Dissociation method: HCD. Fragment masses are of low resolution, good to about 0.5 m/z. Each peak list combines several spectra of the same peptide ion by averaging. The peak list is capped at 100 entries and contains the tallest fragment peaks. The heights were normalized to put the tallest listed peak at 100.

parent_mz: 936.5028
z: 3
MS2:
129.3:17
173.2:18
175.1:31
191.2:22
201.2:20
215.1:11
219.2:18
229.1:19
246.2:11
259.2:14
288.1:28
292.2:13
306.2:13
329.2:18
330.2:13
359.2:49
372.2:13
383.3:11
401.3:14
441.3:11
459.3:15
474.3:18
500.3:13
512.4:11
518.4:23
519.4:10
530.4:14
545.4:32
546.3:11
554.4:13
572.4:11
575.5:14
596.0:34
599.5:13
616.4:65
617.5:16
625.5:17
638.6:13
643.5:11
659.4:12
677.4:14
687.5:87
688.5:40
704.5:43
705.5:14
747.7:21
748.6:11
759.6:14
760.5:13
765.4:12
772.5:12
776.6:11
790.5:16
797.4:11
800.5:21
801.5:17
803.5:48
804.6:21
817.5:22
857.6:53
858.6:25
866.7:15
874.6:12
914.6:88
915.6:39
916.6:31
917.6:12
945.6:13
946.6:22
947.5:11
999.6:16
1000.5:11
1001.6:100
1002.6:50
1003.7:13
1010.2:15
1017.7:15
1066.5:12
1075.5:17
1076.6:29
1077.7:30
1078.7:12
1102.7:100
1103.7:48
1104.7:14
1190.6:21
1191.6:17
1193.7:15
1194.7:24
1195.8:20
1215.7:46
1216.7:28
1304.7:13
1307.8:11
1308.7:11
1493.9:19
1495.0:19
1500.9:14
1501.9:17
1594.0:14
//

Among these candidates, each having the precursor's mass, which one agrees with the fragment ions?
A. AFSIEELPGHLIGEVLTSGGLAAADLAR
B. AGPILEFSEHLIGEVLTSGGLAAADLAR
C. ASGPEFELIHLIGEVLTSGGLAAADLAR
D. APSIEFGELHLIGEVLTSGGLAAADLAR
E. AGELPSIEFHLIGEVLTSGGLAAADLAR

A, i.e. AFSIEELPGHLIGEVLTSGGLAAADLAR.

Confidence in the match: high
Peak identities:
175.1	y1
191.2	a2
201.2	b2-H2O
219.2	b2
246.2	y2
306.2	b3
359.2	y3
401.3	b4-H2O
474.3	y4
530.4	b5-H2O
545.4	y5
546.3	y5 iso1
616.4	y6
617.5	y6 iso1
677.4	b6
687.5	y7
688.5	y7 iso1
747.7	b14²⁺
790.5	b7
800.5	y8
857.6	y9
858.6	y9 iso1
914.6	y10
915.6	y10 iso1
1001.6	y11
1002.6	y11 iso1
1066.5	y22²⁺
1102.7	y12
1103.7	y12 iso1
1194.7	b11
1195.8	b11 iso1
1215.7	y13
1216.7	y13 iso1
1307.8	b12
1493.9	b14
1495.0	b14 iso1
1500.9	y16